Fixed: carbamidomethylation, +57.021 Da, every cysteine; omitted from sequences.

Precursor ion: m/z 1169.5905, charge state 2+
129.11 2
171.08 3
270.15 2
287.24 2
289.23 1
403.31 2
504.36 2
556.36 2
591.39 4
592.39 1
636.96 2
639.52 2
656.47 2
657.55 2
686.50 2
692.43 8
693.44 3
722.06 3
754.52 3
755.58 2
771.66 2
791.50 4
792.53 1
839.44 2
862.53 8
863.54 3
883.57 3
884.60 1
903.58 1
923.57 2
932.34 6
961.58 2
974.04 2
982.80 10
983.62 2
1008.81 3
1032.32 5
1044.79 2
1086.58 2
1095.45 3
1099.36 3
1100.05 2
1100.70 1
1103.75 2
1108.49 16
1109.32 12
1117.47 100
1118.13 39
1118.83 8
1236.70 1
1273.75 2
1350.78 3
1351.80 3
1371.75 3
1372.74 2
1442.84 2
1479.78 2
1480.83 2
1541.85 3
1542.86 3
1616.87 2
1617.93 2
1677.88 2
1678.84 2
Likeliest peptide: not identified
Neutral mass: 2337.166 Da

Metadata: Sample: Mus musculus. The digest was prepared with trypsin. The instrument was Orbitrap Fusion ETD, and the fragmentation method was HCD. Fragment m/z values are accurate only to about 0.5.